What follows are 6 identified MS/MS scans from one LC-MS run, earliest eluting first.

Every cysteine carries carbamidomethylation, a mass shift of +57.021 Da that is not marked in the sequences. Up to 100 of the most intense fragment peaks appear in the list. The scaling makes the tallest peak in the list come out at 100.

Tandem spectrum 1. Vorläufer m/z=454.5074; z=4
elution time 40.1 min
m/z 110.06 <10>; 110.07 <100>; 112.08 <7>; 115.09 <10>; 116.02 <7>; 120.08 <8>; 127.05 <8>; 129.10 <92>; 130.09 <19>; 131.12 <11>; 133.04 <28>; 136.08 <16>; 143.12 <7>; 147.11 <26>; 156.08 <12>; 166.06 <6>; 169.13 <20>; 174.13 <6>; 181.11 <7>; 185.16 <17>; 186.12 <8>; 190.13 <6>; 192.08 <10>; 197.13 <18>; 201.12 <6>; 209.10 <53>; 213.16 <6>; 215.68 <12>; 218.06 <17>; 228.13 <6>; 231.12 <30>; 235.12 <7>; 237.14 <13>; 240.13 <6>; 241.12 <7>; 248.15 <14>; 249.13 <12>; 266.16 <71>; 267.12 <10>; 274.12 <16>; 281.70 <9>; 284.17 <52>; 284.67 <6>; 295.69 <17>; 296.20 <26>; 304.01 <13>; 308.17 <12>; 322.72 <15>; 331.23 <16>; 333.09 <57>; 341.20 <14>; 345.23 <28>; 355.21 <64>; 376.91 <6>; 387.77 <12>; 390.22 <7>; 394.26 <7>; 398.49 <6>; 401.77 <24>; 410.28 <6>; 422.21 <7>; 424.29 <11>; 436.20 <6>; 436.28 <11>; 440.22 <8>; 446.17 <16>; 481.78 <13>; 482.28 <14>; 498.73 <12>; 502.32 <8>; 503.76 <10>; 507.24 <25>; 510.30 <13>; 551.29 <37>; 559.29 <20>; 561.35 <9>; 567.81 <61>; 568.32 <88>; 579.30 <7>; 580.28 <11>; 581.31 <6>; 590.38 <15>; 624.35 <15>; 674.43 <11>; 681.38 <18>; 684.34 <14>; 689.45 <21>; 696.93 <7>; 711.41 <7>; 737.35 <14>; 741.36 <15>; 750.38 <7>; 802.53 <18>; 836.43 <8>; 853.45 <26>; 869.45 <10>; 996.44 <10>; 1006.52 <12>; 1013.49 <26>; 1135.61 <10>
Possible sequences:
1. KHKPVVICGDLNVAHK (0.99)
Peak labels: 110.07 immonium H | 129.10 y1-H2O | 568.32 y5 | 266.16 b2 | 355.21 y3 | 567.81 b10^2+ | 333.09 int(CGD) | 209.10 int(AH) | 284.17 y2 | 551.29 y5-NH3 | 345.23 b6^2+ | 133.04 immonium C(cam) | 1013.49 y9 | 853.45 y8 | 296.20 int(PVV) | 147.11 y1 | 507.24 y9^2+ | 401.77 b7^2+ | 689.45 b6 | 559.29 b10-NH3^2+ | 169.13 int(PV-CO) | 130.09 y1-NH3 | 681.38 b12^2+ | 197.13 int(PV) | 802.53 b7 | 218.06 int(CG) | 295.69 b5^2+ | 185.16 int(VI-CO) | 274.12 int(IC) | 446.17 int(ICGD) | 590.38 b5 | 624.35 b11^2+ | 341.20 y6^2+ | 248.15 b2-H2O | 482.28 b8^2+ isotope | 481.78 b8^2+ | 510.30 b9^2+ | 249.13 b2-NH3 | 308.17 int(VAH) | 498.73 y9-NH3^2+ | 424.29 int(KPVV) | 996.44 y9-NH3 | 836.43 y8-NH3 | 394.26 b3 | 181.11 int(AH-CO) | 422.21 int(NVAH) | 228.13 int(LN) | 213.16 int(VI) | 284.67 y5^2+

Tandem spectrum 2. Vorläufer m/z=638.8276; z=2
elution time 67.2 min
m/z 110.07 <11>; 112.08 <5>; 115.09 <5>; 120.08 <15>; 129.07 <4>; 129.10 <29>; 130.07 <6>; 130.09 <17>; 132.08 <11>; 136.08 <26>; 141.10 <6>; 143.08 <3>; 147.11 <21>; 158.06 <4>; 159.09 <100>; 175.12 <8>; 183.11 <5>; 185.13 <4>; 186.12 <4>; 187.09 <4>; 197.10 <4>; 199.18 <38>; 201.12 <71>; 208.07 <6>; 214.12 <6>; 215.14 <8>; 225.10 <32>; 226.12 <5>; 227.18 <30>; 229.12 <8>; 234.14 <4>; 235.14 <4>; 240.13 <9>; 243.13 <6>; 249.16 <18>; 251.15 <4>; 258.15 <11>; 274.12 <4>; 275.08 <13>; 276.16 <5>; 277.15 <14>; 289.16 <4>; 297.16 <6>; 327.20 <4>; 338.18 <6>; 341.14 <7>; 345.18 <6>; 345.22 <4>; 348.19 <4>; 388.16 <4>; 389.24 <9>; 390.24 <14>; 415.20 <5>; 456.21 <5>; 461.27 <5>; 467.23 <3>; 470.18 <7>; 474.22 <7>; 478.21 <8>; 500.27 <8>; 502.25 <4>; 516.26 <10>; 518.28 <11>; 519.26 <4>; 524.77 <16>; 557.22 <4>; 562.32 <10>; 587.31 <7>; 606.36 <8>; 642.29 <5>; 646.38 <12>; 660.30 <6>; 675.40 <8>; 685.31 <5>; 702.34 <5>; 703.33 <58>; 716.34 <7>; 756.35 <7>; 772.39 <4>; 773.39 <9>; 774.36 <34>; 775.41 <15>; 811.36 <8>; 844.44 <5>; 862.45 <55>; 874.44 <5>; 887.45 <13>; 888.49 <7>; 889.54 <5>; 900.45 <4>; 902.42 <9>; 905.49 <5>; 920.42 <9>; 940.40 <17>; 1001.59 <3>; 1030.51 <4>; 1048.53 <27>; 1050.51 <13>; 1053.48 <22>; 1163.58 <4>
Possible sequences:
1. DLWSEKELEK (0.99)
Peak labels: 159.09 immonium W | 201.12 a2 | 862.45 y7 | 129.10 y1-H2O | 1048.53 y8 | 147.11 y1 | 130.09 y1-NH3 | 524.77 y8^2+ | 775.41 y6 | 646.38 y5 | 518.28 y4 | 258.15 y2-H2O | 516.26 y8-NH3^2+ | 389.24 y3 | 500.27 y4-H2O | 229.12 b2 | 474.22 int(SEKE) | 345.18 int(SEK) | 415.20 b3 | 844.44 y7-H2O | 276.16 y2
Probably mixed in: NCINVITQSVK (2+, m/z 638.34): 275.08 b2 | 388.16 b3 | 461.27 y4 | 562.32 y5 | 675.40 y6 | 1001.59 y9

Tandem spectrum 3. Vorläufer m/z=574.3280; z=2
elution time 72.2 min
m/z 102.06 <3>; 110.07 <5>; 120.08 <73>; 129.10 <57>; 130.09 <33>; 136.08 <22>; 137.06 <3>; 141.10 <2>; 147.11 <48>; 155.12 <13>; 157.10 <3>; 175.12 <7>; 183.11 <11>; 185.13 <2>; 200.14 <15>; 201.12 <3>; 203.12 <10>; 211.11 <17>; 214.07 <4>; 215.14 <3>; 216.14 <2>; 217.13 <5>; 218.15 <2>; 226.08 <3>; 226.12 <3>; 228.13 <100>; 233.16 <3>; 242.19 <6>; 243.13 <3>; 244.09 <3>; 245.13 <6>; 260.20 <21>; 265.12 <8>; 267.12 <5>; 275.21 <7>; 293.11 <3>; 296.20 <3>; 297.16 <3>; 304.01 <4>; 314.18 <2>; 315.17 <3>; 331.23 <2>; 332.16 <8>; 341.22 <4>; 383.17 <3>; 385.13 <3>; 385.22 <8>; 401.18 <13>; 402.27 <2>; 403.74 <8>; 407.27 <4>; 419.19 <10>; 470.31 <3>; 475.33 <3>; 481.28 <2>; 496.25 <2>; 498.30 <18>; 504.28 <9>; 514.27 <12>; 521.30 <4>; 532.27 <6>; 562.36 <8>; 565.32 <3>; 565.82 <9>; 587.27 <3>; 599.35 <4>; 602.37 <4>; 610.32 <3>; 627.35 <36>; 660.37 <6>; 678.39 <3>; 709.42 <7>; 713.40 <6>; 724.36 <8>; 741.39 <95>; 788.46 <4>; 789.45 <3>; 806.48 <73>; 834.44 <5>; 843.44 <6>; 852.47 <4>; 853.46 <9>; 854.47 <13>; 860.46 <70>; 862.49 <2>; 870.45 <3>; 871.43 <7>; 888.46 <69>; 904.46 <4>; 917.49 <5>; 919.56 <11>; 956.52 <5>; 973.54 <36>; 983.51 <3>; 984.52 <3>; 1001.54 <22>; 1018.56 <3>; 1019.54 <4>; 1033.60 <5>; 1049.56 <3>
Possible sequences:
1. REVLENFLK (0.99)
Peak labels: 741.39 b6 | 120.08 immonium F | 860.46 a7 | 888.46 b7 | 129.10 y1-H2O | 147.11 y1 | 973.54 a8 | 627.35 b5 | 130.09 y1-NH3 | 1001.54 b8 | 260.20 y2 | 498.30 b4 | 565.82 parent-NH3^2+ | 504.28 y4-NH3 | 385.22 b3 | 724.36 b6-NH3 | 871.43 b7-NH3 | 242.19 y2-H2O | 713.40 a6 | 407.27 y3 | 599.35 a5 | 521.30 y4 | 243.13 int(LE) | 610.32 b5-NH3 | 470.31 a4 | 984.52 b8-NH3 | 244.09 int(EN) | 102.06 immonium E | 226.08 int(EN-H2O) | 870.45 b7-H2O | 565.32 parent-H2O^2+ | 215.14 int(LE-CO) | 314.18 b5^2+ | 481.28 b4-NH3

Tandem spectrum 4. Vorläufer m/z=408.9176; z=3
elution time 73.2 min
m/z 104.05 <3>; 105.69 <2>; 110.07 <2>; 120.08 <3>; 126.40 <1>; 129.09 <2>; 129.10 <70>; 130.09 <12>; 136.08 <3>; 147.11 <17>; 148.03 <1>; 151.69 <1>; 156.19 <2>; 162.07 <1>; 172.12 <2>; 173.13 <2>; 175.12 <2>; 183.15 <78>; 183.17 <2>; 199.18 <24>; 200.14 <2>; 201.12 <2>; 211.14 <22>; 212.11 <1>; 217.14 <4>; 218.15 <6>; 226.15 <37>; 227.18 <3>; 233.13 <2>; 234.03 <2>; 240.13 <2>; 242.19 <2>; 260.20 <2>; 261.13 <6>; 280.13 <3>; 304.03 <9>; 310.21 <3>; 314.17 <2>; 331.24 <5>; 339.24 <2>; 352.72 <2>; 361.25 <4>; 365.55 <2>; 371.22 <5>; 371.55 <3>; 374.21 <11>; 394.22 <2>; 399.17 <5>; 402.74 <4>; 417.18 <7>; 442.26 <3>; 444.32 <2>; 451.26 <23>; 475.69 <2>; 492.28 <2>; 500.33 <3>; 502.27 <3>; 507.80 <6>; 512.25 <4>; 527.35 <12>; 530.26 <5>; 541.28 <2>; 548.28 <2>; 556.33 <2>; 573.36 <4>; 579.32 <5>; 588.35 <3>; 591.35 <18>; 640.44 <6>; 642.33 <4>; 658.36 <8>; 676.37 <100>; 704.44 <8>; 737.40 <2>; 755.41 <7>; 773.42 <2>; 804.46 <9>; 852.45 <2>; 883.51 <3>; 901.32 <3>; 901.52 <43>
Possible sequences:
1. IPLPKPSMTLK (0.99)
Peak labels: 676.37 y6 | 183.15 a2 | 129.10 y1-H2O | 901.52 y8 | 226.15 int(PK) | 451.26 y8^2+ | 211.14 b2 | 147.11 y1 | 130.09 y1-NH3 | 804.46 y7 | 658.36 y6-H2O | 417.18 int(PSMT) | 507.80 y9^2+ | 579.32 y5 | 530.26 int(PSMTL) | 371.22 y10^3+ | 642.33 int(PKPSMT) | 361.25 y3 | 402.74 y7^2+ | 442.26 y8-H2O^2+ | 883.51 y8-H2O | 104.05 immonium M | 242.19 y2-H2O | 492.28 y4 | 339.24 int(LPK) | 260.20 y2 | 394.22 y7-NH3^2+ | 541.28 int(PKPSM) | 556.33 y10^2+
Probably mixed in: LIM[+15.9949]LLAK (2+, m/z 409.26): 218.15 y2 | 227.18 b2 | 331.24 y3 | 374.21 b3 | 591.35 y5 | 704.44 y6

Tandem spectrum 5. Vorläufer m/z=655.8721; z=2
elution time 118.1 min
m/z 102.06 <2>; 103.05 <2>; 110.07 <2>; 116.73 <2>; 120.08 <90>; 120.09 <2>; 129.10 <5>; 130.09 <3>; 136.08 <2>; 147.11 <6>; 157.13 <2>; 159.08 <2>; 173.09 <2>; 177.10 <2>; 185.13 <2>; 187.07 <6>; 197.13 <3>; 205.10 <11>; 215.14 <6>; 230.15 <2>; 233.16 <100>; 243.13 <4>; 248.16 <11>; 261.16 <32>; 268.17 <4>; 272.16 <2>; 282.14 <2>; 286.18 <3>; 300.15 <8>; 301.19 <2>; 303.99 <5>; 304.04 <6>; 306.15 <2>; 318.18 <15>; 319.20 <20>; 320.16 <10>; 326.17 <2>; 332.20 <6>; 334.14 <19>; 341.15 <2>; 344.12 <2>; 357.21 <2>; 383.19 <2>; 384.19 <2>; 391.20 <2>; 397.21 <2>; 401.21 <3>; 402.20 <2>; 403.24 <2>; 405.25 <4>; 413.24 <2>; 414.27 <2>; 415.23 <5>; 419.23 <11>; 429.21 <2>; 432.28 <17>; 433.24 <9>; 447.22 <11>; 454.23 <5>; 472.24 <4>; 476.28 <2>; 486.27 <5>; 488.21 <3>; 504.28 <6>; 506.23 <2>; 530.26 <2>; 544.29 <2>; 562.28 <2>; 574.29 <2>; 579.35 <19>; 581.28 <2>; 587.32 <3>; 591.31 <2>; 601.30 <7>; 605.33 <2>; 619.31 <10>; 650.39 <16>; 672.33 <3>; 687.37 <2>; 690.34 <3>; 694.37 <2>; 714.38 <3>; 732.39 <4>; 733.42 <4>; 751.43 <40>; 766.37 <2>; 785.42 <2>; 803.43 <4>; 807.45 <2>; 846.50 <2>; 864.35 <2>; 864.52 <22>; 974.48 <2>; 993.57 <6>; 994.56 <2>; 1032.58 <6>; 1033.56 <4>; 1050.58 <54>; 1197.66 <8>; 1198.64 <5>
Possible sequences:
1. LFGEITAFLATK (0.99)
Peak labels: 233.16 a2 | 120.08 immonium F | 1050.58 y10 | 751.43 y7 | 261.16 b2 | 864.52 y8 | 319.20 y3 | 334.14 int(FGE) | 579.35 y5 | 432.28 y4 | 650.39 y6 | 318.18 b3 | 447.22 b4 | 248.16 y2 | 419.23 a4 | 205.10 int(FG) | 320.16 int(TAF) | 300.15 int(GEI) | 1197.66 y11 | 332.20 int(AFL) | 993.57 y9 | 147.11 y1 | 187.07 int(GE) | 215.14 int(IT) | 129.10 y1-H2O | 243.13 int(EI) | 268.17 int(ITA-H2O) | 733.42 y7-H2O | 732.39 b7 | 1033.56 y10-NH3 | 714.38 b7-H2O | 130.09 y1-NH3 | 286.18 int(ITA) | 197.13 int(IT-H2O) | 429.21 b4-H2O | 177.10 int(FG-CO) | 157.13 int(LA-CO) | 230.15 y2-H2O | 159.08 int(GE-CO) | 173.09 int(TA) | 403.24 int(AFLA) | 301.19 y3-H2O | 185.13 int(LA) | 414.27 y4-H2O | 846.50 y8-H2O | 102.06 immonium E | 282.14 int(GEI-H2O)

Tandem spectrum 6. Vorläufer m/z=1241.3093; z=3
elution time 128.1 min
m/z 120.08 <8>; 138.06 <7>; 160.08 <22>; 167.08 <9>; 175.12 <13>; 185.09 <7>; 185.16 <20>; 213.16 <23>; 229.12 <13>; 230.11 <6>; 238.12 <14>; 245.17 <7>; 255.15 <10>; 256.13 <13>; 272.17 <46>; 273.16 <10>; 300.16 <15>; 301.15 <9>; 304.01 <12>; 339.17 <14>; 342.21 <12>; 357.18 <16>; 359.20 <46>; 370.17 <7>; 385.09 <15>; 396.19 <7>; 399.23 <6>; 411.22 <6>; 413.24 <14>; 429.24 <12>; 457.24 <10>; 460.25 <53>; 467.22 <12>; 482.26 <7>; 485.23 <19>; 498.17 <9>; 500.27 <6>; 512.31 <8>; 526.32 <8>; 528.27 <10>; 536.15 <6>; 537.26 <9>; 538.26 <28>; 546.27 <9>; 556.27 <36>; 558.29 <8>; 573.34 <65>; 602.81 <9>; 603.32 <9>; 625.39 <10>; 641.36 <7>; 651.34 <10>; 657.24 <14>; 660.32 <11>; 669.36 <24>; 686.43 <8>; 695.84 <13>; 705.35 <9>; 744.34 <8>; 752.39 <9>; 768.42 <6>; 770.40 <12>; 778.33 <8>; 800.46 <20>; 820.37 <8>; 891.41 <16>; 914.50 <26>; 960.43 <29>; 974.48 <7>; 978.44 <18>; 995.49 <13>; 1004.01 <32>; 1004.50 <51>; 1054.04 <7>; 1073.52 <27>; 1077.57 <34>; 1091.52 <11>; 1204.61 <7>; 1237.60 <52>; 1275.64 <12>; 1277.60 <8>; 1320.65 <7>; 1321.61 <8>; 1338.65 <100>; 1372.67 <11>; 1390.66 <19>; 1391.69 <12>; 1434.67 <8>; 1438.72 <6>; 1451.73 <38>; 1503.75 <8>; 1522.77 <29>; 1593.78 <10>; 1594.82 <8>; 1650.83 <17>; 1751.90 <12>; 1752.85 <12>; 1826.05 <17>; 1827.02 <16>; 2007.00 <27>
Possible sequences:
1. IVESFEDASILDALLVPSATGAAITCYNNIITSPR (0.99)
Peak labels: 1338.65 y11 | 573.34 y5 | 460.25 y4 | 1237.60 y10 | 1004.50 y19^2+ isotope | 359.20 y3 | 272.17 y2 | 1451.73 y12 | 1077.57 y9 | 1004.01 y19^2+ | 1522.77 y13 | 960.43 b9-H2O | 1073.52 b10-H2O | 2007.00 y19 | 914.50 y8 | 213.16 b2 | 800.46 y7 | 185.16 a2 | 485.23 int(PSATGA) | 978.44 b9 | 1650.83 y15 | 357.18 int(PSAT) | 891.41 b8 | 300.16 int(LDA) | 413.24 int(ILDA) | 238.12 int(PSA-H2O) | 256.13 int(PSA) | 995.49 y19-NH3^2+ | 175.12 y1 | 229.12 int(VE) | 1091.52 b10 | 1372.67 b13-H2O | 255.15 y2-NH3 | 167.08 int(PS-H2O) | 301.15 int(ATGA) | 705.35 b6 | 558.29 b5-H2O | 820.37 b7 | 1503.75 b14 | 686.43 y6 | 120.08 immonium F | 185.09 int(PS) | 1204.61 b11 | 1320.65 y11-H2O | 411.22 b4-H2O | 230.11 int(ATG) | 399.23 int(ITSP)

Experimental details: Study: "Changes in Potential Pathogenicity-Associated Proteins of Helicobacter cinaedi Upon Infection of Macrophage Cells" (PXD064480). The material is from Helicobacter cinaedi CCUG 18818 = ATCC BAA-847. Experimental condition: strain: ATCC BAA-847. Digestion of the proteins employed trypsin. MS/MS acquired on Q Exactive HF.